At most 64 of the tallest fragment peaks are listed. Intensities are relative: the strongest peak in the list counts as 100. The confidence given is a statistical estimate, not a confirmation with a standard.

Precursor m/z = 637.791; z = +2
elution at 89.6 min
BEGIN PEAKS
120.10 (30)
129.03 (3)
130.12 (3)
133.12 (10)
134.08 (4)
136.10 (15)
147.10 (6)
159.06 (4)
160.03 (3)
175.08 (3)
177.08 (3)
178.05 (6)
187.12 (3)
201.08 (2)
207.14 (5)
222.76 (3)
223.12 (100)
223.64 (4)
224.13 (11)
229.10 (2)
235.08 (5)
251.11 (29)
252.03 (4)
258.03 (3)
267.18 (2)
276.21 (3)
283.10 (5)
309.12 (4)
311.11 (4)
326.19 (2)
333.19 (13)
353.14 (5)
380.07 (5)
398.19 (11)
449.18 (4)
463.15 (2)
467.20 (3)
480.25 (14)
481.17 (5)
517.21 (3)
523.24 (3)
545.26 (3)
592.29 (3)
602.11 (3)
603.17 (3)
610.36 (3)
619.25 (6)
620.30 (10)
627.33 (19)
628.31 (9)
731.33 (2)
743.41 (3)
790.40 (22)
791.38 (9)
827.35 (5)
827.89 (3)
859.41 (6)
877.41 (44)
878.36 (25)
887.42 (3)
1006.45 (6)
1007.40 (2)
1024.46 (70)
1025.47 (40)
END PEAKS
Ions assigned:
- y1 +K, 147.10
- y2 +E, 276.21
- y3 +G, 333.19
- y4 +F, 480.25
- y5 +F, 627.33
- y6 +Y, 790.40
- y7 +S, 877.41
- y8 +F, 1024.46
- b2 +SY, 251.11
- b3 +F, 398.19
- y1-H2O, 129.03
- y1-NH3, 130.12
- y5-NH3, 610.36
- y7-H2O, 859.41
- y8-H2O, 1006.45
- b3-H2O, 380.07
- b4-H2O, 467.20
- a2, 223.12
- a5, 620.30
- imm(F), 120.10
- imm(Y), 136.10
- y4 isotope, 481.17
- y5 isotope, 628.31
- y6 isotope, 791.38
- y7 isotope, 878.36
- y8 isotope, 1025.47
Assignment: SYFSYFFGEK
Confidence in the match: secure
Chemical formula: C64H79N11O17; Theoretical neutral mass: 1273.5655 Da; Explained intensity: 77%; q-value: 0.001; Measured neutral mass: 1273.567 Da

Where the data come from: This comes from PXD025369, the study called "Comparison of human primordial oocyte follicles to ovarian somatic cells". Biological source: Homo sapiens. The sample: clinical group: ovarian surgery patients. Proteins were proteolysed with trypsin. Which instrument and fragmentation? Orbitrap Eclipse and HCD. Fragment masses are of low resolution, good to about 0.5 m/z.